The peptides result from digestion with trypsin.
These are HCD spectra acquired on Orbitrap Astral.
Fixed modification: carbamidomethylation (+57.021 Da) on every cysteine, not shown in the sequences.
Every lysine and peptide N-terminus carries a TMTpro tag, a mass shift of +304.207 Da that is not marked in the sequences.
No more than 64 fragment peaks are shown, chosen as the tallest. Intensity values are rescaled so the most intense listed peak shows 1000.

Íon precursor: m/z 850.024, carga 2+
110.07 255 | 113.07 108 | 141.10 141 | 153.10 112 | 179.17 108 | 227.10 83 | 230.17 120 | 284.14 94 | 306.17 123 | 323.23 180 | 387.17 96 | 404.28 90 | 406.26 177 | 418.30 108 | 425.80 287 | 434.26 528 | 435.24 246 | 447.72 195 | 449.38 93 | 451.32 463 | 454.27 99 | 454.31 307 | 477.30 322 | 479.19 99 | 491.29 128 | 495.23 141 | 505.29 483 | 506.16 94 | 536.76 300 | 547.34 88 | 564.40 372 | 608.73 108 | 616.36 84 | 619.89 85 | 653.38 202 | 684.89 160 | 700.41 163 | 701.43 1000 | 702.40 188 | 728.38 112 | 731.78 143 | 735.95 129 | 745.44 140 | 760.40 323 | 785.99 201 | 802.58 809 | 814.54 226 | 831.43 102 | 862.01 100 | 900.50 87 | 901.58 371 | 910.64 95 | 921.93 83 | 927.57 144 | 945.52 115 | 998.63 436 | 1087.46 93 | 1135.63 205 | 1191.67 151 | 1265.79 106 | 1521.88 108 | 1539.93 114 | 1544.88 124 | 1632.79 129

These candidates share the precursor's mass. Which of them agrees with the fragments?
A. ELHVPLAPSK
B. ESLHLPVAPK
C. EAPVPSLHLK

Option C. b and y ion matches: 4 for A, 4 for B and 10 for C.

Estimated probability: 99%
Peak identities:
  110.07 imm H
  406.26 a_1
  434.26 b_1
  451.32 y_1
  477.30 a_2
  505.29 b_2
  564.40 y_2
  701.43 b_4
  814.54 y_4
  901.58 y_5
  998.63 y_6
  1135.63 b_8
  1265.79 y_9